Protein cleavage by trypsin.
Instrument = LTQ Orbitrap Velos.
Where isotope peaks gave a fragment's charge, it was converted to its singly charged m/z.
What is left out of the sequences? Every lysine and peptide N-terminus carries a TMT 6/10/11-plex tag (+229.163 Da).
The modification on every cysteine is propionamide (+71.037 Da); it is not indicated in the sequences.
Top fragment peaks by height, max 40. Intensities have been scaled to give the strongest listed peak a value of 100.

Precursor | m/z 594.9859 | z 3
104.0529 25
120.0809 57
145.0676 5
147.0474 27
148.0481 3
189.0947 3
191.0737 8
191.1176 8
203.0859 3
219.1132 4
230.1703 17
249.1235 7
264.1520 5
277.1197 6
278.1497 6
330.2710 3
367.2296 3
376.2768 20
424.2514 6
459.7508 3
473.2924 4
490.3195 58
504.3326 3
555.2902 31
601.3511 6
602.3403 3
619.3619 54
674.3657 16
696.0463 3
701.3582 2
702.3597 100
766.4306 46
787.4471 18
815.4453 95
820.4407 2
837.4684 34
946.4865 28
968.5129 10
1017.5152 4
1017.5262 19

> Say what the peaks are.
376.28 [y1 +K], 490.32 [y2 +N], 619.36 [y3 +E], 766.43 [y4 +F], 837.47 [y5 +A], 968.51 [y6 +M], 367.23 [b1 +H], 424.25 [b2 +G], 555.29 [b3 +M], 278.15 [b3++], 702.36 [b4 +F], 815.45 [b5 +L], 946.49 [b6 +M], 1017.53 [b7 +A], 473.29 [y2-NH3], 601.35 [y3-H2O], 602.34 [y3-NH3], 820.44 [y5-NH3], 674.37 [a4], 787.45 [a5], 191.12 [internal AF-CO], 203.09 [internal MA], 219.11 [internal AF], 249.12 [internal FE-CO], 277.12 [internal FE], 104.05 [imm(M)], 120.08 [imm(F)], 230.17 [whole tag]

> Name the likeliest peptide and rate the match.
HGMFLMAFENK (confidence 99%)

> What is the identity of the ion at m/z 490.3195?
Peak m/z 490.3195 -> y2: the last 2 residues (NK), charge 1+.

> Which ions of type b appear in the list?
b1, b2, b3, b4, b5, b6 and b7.